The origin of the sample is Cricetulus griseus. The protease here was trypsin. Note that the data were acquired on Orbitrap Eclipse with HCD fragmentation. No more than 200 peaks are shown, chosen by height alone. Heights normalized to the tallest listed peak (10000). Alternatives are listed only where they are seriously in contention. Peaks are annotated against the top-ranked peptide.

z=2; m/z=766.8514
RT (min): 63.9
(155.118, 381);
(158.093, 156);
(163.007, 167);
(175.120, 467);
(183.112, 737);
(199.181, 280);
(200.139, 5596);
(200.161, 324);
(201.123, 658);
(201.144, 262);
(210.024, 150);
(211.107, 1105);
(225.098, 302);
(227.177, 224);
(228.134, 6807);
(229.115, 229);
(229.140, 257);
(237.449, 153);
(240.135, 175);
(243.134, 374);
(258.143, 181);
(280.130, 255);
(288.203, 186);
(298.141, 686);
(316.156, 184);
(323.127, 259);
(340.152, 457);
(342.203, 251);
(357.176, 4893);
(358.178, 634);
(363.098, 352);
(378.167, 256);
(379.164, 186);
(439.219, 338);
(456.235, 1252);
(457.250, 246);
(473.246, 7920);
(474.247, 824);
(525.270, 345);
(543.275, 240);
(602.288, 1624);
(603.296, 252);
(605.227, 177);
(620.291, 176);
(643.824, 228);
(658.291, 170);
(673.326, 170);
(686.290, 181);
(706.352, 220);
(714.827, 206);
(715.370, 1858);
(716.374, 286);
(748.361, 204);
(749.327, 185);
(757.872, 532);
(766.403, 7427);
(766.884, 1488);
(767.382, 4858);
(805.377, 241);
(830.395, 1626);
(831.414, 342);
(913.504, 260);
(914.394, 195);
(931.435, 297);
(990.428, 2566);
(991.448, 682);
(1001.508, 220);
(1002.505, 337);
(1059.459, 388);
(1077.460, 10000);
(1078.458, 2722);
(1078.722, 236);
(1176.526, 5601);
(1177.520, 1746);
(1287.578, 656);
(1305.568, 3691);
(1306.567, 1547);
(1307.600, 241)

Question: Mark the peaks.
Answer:
m/z 175.120: y1
m/z 473.246: y5
m/z 602.288: y6
m/z 715.370: y7
m/z 830.395: y8
m/z 990.428: y9
m/z 1077.460: y10
m/z 1176.526: y11
m/z 1305.568: y12
m/z 228.134: b2
m/z 357.176: b3
m/z 543.275: b5
m/z 158.093: y1-NH3
m/z 1059.459: y10-H2O
m/z 211.107: b2-NH3
m/z 340.152: b3-NH3
m/z 439.219: b4-NH3
m/z 525.270: b5-H2O
m/z 914.394: b8-NH3
m/z 200.139: a2
m/z 243.134: internal LE
m/z 342.203: internal LEV
m/z 363.098: internal SC[Carbamidomethyl]D
m/z 201.144: a2 13C
m/z 229.140: b2 13C
m/z 358.178: b3 13C
m/z 474.247: y5 13C
m/z 603.296: y6 13C
m/z 716.374: y7 13C
m/z 1078.458: y10 13C
m/z 1177.520: y11 13C
m/z 1306.567: y12 13C

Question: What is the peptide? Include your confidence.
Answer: NLEVSC[Carbamidomethyl]DLEPGGSR (prob. 99%)

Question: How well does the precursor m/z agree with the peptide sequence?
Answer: Against the calculated m/z of 766.8541, the error is -3.5 ppm.

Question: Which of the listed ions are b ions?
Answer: b2, b3 and b5.

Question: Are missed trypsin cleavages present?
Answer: Count: 0.